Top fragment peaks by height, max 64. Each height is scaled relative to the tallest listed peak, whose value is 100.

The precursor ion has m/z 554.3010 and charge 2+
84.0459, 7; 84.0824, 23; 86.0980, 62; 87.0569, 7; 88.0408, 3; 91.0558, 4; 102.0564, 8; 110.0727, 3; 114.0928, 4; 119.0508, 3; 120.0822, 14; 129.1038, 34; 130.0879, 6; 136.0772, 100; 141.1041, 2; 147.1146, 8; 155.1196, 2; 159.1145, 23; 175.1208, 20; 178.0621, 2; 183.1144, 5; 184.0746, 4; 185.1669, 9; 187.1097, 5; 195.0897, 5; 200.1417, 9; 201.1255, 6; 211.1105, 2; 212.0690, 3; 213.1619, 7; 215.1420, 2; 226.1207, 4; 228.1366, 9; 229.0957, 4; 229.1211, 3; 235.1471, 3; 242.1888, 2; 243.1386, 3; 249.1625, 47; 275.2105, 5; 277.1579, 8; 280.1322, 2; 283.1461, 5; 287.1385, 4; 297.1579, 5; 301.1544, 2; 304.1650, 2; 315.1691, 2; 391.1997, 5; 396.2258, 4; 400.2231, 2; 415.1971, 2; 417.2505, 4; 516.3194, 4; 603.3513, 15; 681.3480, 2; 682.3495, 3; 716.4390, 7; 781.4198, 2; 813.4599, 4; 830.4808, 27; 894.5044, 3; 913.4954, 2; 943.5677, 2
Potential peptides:
- YINLSVIER at M+1 90%
Elemental formula: C50H83N13O15
Bond coverage: 8 of 8
Observed mass: 1106.587 Da (M+1 peak)
Stretches of unproven order: none
Peak identities: 136.0772 immonium Y; 86.0980 immonium L/I; 249.1625 a2; 830.4808 y7; 159.1145 int(SV-CO); 175.1208 y1; 603.3513 y5; 228.1366 int(IN); 200.1417 int(IN-CO); 185.1669 int(VI-CO); 277.1579 b2; 102.0564 immonium E; 87.0569 immonium N; 84.0459 immonium E-H2O; 716.4390 y6; 213.1619 int(VI); 201.1255 int(LS); 391.1997 b3; 187.1097 int(SV); 183.1144 int(LS-H2O); 297.1579 int(NLS-H2O); 516.3194 y4; 813.4599 y7-NH3; 287.1385 y2-NH3; 417.2505 y3; 243.1386 int(IE); 400.2231 y3-NH3; 943.5677 y8; 304.1650 y2; 215.1420 int(IE-CO); 315.1691 int(NLS)

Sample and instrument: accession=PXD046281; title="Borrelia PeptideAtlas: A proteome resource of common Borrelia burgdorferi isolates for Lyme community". Sample: Borreliella burgdorferi. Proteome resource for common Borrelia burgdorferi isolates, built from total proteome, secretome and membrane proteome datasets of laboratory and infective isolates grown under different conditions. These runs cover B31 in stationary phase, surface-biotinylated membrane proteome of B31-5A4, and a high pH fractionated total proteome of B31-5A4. Recorded for this sample: strain: B31; time: stationary phase; method: Q Exactive.